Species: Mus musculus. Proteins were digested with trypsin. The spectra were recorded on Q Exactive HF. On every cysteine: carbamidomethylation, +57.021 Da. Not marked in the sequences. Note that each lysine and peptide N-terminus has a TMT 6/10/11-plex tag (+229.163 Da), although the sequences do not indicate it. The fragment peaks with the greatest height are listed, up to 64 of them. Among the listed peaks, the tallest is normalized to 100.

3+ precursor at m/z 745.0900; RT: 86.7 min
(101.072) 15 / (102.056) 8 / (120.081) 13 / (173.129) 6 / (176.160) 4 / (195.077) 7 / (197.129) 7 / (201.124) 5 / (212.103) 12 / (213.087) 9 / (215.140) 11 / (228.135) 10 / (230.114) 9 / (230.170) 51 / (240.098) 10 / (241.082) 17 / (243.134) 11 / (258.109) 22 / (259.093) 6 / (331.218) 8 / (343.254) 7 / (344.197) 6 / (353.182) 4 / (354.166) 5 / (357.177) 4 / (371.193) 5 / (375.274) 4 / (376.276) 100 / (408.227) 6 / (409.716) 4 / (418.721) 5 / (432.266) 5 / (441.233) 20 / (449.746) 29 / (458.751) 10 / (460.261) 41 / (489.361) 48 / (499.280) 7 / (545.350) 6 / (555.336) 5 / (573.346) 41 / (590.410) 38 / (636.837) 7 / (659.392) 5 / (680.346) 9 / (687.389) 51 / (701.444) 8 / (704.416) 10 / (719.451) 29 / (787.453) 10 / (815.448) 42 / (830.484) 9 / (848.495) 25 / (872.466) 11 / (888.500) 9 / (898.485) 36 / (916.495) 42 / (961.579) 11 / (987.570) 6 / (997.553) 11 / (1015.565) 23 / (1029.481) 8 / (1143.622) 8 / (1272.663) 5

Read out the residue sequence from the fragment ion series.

Precursor neutral mass is 2232.248 Da (m/z 745.0900, charge state 3+).

The y series goes from the C-terminus, and its starting value is water plus a proton (19.018):
y1 376.276: +357.258 = K(+229.16)
y2 489.361: +113.085 = L/I
y3 590.410: +101.049 = T
y4 719.451: +129.041 = E
y5 848.495: +129.044 = E
y6 961.579: +113.084 = L/I
MH+ minus the last y ion: 1271.68 = an unread stretch

The b ladder begins at 1.007 (a proton) and is read from the N-terminus:
b1 331.218: +330.211 = T with the terminal +229.16
b2 460.261: +129.043 = E
b3 573.346: +113.085 = L/I
b4 687.389: +114.043 = N
b5 815.448: +128.059 = Q
b6 916.495: +101.047 = T
b7 1015.565: +99.070 = V
b8 1143.622: +128.057 = Q
b9 1272.663: +129.041 = E

TELNQTVQELEETLK, calculated mass 2232.225 Da, is the peptide that was matched. Caveat: nothing in these steps tells L from I.

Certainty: very likely, 90%
Fragment annotation: 101.072: immonium Q, 102.056: immonium E, 173.129: internal-TV-CO, 197.129: internal-TL-H2O, 201.124: internal-TV, 212.103: internal-QT-H2O, 215.140: internal-TL, 228.135: internal-LN, 230.114: internal-QT, 230.170: cleaved tag, 240.098: internal-QE-H2O, 241.082: internal-EE-H2O, 243.134: internal-EL, 258.109: internal-QE, 259.093: internal-EE, 331.218: b1, 353.182: internal-QEL-H2O, 357.177: internal-ELN, 371.193: internal-QEL, 376.276: y1, 432.266: a2, 460.261: b2, 489.361: y2, 545.350: a3, 555.336: b3-H2O, 573.346: b3, 590.410: y3, 659.392: a4, 687.389: b4, 701.444: y4-H2O, 719.451: y4, 787.453: a5, 815.448: b5, 830.484: y5-H2O, 848.495: y5, 888.500: a6, 898.485: b6-H2O, 916.495: b6, 961.579: y6, 987.570: a7, 997.553: b7-H2O, 1015.565: b7, 1143.622: b8, 1272.663: b9